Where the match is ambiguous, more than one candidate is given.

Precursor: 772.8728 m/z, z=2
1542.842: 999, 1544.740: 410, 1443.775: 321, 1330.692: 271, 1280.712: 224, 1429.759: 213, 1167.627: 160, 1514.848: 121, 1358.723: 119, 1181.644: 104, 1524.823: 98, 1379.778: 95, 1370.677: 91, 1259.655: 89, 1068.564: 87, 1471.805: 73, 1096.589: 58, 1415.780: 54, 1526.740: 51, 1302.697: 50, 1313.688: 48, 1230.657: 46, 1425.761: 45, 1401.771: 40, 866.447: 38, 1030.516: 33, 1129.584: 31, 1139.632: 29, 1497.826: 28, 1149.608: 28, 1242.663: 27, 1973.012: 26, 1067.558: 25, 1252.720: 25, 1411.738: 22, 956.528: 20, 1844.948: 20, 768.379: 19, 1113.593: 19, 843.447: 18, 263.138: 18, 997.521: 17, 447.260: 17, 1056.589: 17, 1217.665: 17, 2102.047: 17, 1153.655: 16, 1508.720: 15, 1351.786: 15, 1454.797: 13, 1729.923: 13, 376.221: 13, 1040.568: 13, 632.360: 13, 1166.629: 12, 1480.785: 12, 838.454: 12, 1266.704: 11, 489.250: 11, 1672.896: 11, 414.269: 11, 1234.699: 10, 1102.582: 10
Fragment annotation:
y9	1113.593
y11	1370.677
y9-NH3	1096.589
parent	1544.740
ID: SSPC[+57.0215]HIEMILTEK (weak, 40%)

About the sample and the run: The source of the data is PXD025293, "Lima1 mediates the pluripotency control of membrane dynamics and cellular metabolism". Sample from Mus musculus. Experimental condition: treatment: proximity-dependent biotinylation of Lima1 interactors; extract: anti-biotin antibody enrichment of biotinylated peptides. The sample was digested using trypsin. Tandem mass spectra were obtained on timsTOF Pro. Charge deconvolution was applied to those fragments whose charge was readable.